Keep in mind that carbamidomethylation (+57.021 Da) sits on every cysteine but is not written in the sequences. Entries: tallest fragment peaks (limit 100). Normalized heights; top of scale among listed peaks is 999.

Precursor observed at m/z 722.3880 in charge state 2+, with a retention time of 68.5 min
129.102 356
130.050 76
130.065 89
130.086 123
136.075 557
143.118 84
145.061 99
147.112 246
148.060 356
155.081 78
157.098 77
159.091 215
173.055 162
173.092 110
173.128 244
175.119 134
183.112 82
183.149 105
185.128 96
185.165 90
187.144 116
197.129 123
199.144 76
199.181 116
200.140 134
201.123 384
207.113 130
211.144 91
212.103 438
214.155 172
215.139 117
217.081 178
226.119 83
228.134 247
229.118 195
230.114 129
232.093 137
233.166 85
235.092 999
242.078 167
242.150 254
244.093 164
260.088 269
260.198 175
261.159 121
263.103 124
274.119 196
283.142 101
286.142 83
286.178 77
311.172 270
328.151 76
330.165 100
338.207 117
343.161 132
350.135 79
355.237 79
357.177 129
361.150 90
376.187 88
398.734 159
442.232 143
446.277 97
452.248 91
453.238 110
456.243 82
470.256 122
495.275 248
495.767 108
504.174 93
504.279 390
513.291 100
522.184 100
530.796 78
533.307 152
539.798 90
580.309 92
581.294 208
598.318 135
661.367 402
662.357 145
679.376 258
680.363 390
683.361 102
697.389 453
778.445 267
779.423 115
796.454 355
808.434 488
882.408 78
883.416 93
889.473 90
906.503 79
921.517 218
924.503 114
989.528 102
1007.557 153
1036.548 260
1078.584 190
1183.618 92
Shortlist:
1. QLIDQVVQTALSE, probability 99%
Modifications: none | Bond coverage: 8 of 12 | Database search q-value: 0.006 | Neutral mass: 1442.761 Da | Stretches of unproven order: Q1-L2, Q8-L11
Fragment assignments:
mz,ion
130.050,y1-H2O+
148.060,y1+
214.155,a2+
217.081,y2-H2O+
235.092,y2+
242.150,b2+
286.178,internal-TAL
330.165,y3-H2O+
338.207,b3-NH3+
343.161,internal-DQV
355.237,b3+
357.177,internal-IDQ
442.232,internal-DQVV
452.248,b4-H2O+
453.238,b4-NH3+
456.243,internal-IDQV
470.256,b4+
580.309,b5-H2O+
581.294,b5-NH3+
598.318,b5+
679.376,b6-H2O+
680.363,b6-NH3+
697.389,b6+
778.445,b7-H2O+
779.423,b7-NH3+
796.454,b7+
906.503,b8-H2O+
1007.557,b9-H2O+
1078.584,b10-H2O+

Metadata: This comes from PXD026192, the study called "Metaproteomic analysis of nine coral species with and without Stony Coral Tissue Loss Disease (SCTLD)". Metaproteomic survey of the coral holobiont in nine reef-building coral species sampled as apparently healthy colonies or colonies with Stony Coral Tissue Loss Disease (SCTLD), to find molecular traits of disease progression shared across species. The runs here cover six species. Sample conditions: organism: Meandrina meandrites; material: coral nubbin (tissue with skeleton). Enzyme used for proteolysis: trypsin. Acquisition was done on Orbitrap Fusion Lumos.